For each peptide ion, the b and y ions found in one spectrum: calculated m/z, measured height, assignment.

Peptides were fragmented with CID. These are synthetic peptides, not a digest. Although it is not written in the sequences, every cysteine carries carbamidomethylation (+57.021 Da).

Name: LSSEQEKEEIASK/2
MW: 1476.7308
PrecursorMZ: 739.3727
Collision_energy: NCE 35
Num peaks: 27
234.145 12 y2
305.182 21 y3
417.198 3 b4
418.266 22 y4
530.743 7 b9++
545.257 4 b5
547.309 19 y5
587.285 14 b10++
595.799 10 y10++
622.804 2 b11++
639.315 100 y11++
666.320 2 b12++
674.299 23 b6
676.351 30 y6
682.831 62 y12++
802.394 5 b7
804.446 41 y7
931.437 14 b8
933.489 32 y8
1060.479 31 b9
1061.547 34 y9
1173.563 27 b10
1190.590 7 y10
1244.600 27 b11
1277.622 10 y11
1331.633 13 b12
1364.654 2 y12

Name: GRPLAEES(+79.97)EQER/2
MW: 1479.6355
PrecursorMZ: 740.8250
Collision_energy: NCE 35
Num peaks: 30
214.130 7 b2
304.162 4 y2
311.183 12 b3
377.198 7 b7++
424.267 30 b4
429.155 8 y6++
432.220 49 y3
460.697 6 b8++
493.677 7 y7++
495.304 20 b5
525.219 13 b9++
529.195 11 y8++
561.263 75 y4
585.737 57 y9++
589.248 21 b10++
624.346 100 b6
634.264 26 y10++
653.769 31 b11++
712.314 47 y11++
728.261 63 y5
753.389 37 b7
857.304 17 y6
920.387 15 b8
986.346 14 y7
1049.430 7 b9
1057.383 18 y8
1170.467 45 y9
1177.489 10 b10
1267.520 95 y10
1306.531 20 b11

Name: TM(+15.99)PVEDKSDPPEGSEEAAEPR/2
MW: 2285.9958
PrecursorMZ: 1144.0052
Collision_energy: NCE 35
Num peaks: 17
472.251 1 y4
543.289 2 y5
574.254 1 b5
689.281 1 b6
799.868 2 y15++
817.376 2 b7
945.427 7 y9
1019.435 70 b9
1019.964 35 y19++
1074.470 1 y10
1171.523 2 y11
1268.575 100 y12
1342.583 3 b12
1383.602 3 y13
1470.634 5 y14
1598.729 3 y15
1713.756 2 y16

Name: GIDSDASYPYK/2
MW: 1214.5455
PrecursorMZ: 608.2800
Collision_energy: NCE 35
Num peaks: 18
286.140 14 b3
310.176 5 y2
373.172 9 b4
407.229 100 y3
488.199 21 b5
523.227 10 y9++
559.236 21 b6
570.292 53 y4
579.769 2 y10++
646.268 28 b7
657.324 39 y5
728.361 46 y6
809.331 52 b8
843.388 28 y7
906.384 3 b9
930.420 33 y8
1045.447 100 y9
1069.447 10 b10

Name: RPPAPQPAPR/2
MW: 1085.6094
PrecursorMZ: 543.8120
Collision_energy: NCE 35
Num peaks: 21
175.119 5 y1
254.161 4 b2
272.172 12 y2
324.185 3 b6++
333.190 10 y6++
372.711 6 b7++
408.230 5 b8++
417.235 5 y8++
422.251 8 b4
440.262 13 y4
456.756 1 b9++
465.761 70 y9++
519.304 2 b5
647.362 25 b6
665.373 17 y6
736.410 9 y7
744.415 1 b7
815.452 43 b8
833.463 29 y8
912.505 9 b9
930.516 100 y9

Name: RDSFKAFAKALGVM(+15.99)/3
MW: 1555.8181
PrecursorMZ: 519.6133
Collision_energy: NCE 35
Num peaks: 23
166.053 15 y1
265.122 4 y2
272.135 3 b2
322.143 5 y3
353.188 16 b6++
359.167 3 b3
426.722 15 b7++
435.227 4 y4
462.240 15 b8++
506.236 25 b4
526.288 3 b9++
561.806 6 b10++
599.836 4 y11++
618.348 33 b11++
634.359 39 y6
643.352 5 y12++
646.859 17 b12++
696.393 100 b13++
700.866 19 y13++
705.396 29 y7
852.465 16 y8
923.502 12 y9
1051.597 2 y10

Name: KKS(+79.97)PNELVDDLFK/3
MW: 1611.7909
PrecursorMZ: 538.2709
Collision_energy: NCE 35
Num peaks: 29
204.136 1 y3++
257.197 4 b2
261.128 3 b4++
294.181 15 y2
318.149 4 b5++
319.163 2 y5++
368.697 11 y6++
382.671 11 b6++
407.265 32 y3
424.196 8 b3
425.239 28 y7++
439.213 39 b7++
488.747 43 b8++
489.761 19 y8++
521.248 18 b4
522.292 35 y4
546.782 4 y9++
595.309 29 y10++
603.774 13 b10++
635.291 4 b5
637.319 71 y5
660.316 4 b11++
733.850 5 b12++
736.388 100 y6
742.855 11 y12++
764.334 6 b6
849.472 94 y7
877.418 3 b7
978.514 15 y8

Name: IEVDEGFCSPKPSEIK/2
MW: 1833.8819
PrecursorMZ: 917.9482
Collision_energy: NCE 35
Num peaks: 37
260.197 5 y2
342.202 3 b3
389.239 2 y3
443.256 3 y8++
457.229 11 b4
476.271 6 y4
523.271 2 y9++
573.324 89 y5
586.272 5 b5
596.805 2 y10++
625.316 16 y11++
643.293 6 b6
689.837 66 y12++
701.419 12 y6
723.832 1 b13++
747.351 31 y13++
788.353 6 b14++
790.362 12 b7
796.885 100 y14++
798.472 74 y7
844.895 3 b15++
861.406 16 y15++
885.504 90 y8
950.392 6 b8
1037.424 13 b9
1045.535 67 y9
1134.477 2 b10
1192.603 28 y10
1249.625 66 y11
1262.572 22 b11
1359.625 2 b12
1378.667 28 y12
1446.657 7 b13
1493.694 22 y13
1575.700 39 b14
1592.762 10 y14
1688.784 19 b15

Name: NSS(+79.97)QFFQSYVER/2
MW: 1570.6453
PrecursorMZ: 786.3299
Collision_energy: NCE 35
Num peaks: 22
304.162 23 y2
369.081 4 b3
403.230 39 y3
464.730 1 y7++
497.139 5 b4
538.264 2 y8++
566.293 38 y4
602.293 32 y9++
644.208 23 b5
653.325 100 y5
685.792 9 y10++
729.308 75 y11++
781.384 4 y6
919.335 15 b7
928.452 93 y7
1006.367 5 b8
1075.521 45 y8
1169.430 4 b9
1203.579 35 y9
1268.498 7 b10
1370.578 6 y10
1397.541 7 b11

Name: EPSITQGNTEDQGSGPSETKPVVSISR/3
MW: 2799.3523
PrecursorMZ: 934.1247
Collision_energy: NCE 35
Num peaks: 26
462.267 2 y4
493.803 5 y9++
558.325 2 y10++
561.336 2 y5
678.878 18 y13++
757.457 15 y7
814.934 14 y16++
827.389 1 b8
872.447 25 y17++
885.552 2 y8
986.599 4 y9
987.492 24 y19++
1022.459 1 b20++
1044.514 20 y20++
1057.480 1 b10
1073.025 100 y21++
1120.519 3 b22++
1137.054 19 y22++
1170.053 2 b23++
1172.507 3 b11
1187.578 76 y23++
1244.120 1 y24++
1287.636 2 y25++
1300.565 1 b12
1357.587 1 b13
1628.860 1 y16

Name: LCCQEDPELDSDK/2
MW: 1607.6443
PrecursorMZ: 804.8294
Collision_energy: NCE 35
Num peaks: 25
262.140 3 y2
274.122 22 b2
349.172 26 y3
402.193 4 y7++
434.153 22 b3
459.706 3 y8++
464.199 34 y4
524.227 4 y9++
562.211 19 b4
577.283 50 y5
588.257 5 y10++
668.272 64 y11++
691.254 50 b5
706.325 11 y6
748.287 61 y12++
903.333 5 b7
918.405 100 y8
1032.376 26 b8
1047.448 65 y9
1145.460 38 b9
1175.506 26 y10
1260.487 23 b10
1335.537 88 y11
1347.519 6 b11
1462.546 7 b12

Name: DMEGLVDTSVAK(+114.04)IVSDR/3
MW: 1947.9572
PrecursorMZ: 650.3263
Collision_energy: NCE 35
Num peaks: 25
247.075 8 b2
290.146 3 y2
376.117 7 b3
377.178 10 y3
416.238 5 y6++
433.139 3 b4
451.756 5 y7++
476.246 14 y4
501.291 3 y8++
544.807 3 y9++
546.223 14 b5
589.330 7 y5
595.330 7 y10++
680.824 5 b12++
702.378 49 y12++
737.366 5 b13++
758.920 11 y13++
760.318 2 b7
787.431 100 y14++
830.417 5 b15++
831.468 2 y6
851.952 55 y15++
861.366 1 b8
902.505 4 y7
917.472 1 y16++

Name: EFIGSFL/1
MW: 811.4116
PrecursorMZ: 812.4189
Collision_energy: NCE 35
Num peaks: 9
277.118 5 b2
279.170 6 y2
366.202 2 y3
390.202 5 b3
423.224 16 y4
447.224 5 b4
534.256 25 b5
536.308 64 y5
681.324 100 b6

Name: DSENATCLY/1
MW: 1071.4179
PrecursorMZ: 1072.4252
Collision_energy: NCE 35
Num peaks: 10
446.152 2 b4
455.196 5 y3
517.189 5 b5
556.244 9 y4
618.237 10 b6
627.281 4 y5
741.324 10 y6
778.267 23 b7
870.366 4 y7
891.351 100 b8